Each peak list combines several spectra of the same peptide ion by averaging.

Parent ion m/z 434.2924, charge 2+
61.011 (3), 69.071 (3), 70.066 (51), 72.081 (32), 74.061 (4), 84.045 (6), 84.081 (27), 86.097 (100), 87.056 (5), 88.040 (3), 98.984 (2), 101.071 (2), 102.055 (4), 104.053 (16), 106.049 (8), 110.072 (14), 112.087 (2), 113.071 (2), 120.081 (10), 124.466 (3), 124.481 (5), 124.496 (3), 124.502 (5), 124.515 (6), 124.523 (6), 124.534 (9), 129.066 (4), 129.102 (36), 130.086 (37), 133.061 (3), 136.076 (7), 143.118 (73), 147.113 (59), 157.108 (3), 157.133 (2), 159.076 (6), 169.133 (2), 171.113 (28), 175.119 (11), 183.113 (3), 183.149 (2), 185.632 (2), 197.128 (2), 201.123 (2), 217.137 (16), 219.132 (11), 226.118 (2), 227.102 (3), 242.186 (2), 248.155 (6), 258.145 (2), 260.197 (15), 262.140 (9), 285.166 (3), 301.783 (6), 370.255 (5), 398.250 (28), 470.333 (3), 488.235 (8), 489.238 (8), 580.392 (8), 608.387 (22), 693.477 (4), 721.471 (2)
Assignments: 70.066 (immonium P), 84.045 (immonium Q-NH3), 84.081 (immonium K-NH3), 86.097 (immonium L/I), 101.071 (immonium Q), 112.087 (immonium R-NH3), 129.102 (y1-H2O), 130.086 (y1-NH3), 147.113 (y1), 242.186 (y2-H2O), 248.155 (b4++), 260.197 (y2), 285.166 (b2), 370.255 (a3), 398.250 (b3), 470.333 (y4), 580.392 (a5), 608.387 (b5), 693.477 (a6), 721.471 (b6)
Match: RQIPLIK
Match confidence: 98%
Calculated monoisotopic mass: 866.5702 Da | Intensity explained: 54% | Bond coverage: 5 of 6 | Order taken from the database: R1-Q2

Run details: The specimen is from Escherichia coli. MS/MS fragmentation: HCD.